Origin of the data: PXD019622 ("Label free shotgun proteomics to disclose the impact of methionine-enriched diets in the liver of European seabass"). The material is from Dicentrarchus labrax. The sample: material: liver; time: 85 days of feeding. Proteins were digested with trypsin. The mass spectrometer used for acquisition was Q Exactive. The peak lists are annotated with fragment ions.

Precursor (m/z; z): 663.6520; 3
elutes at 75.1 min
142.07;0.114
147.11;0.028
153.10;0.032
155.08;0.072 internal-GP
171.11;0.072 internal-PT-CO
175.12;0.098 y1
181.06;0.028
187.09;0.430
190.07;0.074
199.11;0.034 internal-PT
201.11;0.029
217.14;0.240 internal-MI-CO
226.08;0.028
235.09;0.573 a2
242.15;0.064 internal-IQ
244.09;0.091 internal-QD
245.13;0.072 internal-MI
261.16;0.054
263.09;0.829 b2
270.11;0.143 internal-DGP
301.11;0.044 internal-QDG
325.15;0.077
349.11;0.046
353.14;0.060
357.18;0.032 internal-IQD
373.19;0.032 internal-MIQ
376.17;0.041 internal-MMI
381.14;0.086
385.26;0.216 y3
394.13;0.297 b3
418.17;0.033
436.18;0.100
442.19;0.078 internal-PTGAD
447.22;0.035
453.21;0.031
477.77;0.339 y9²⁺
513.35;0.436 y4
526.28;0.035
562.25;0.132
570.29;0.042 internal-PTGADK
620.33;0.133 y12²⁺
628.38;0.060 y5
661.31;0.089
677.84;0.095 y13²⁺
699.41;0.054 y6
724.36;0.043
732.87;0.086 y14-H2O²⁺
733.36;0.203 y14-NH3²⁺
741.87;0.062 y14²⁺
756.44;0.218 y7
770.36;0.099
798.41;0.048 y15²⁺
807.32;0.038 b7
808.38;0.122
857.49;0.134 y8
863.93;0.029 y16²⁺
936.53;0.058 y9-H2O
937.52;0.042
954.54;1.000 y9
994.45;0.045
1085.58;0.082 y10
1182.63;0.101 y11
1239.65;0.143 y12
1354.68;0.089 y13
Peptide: MMMIQDGPMPTGADKPLR
How sure: confident, 99%
Mods: none; Elemental formula: C83H141N23O25S4; Calculated monoisotopic mass: 1987.9352 Da; Error: -0.5 ppm; Share of listed intensity explained: 77%; Order taken from the database: P16-L17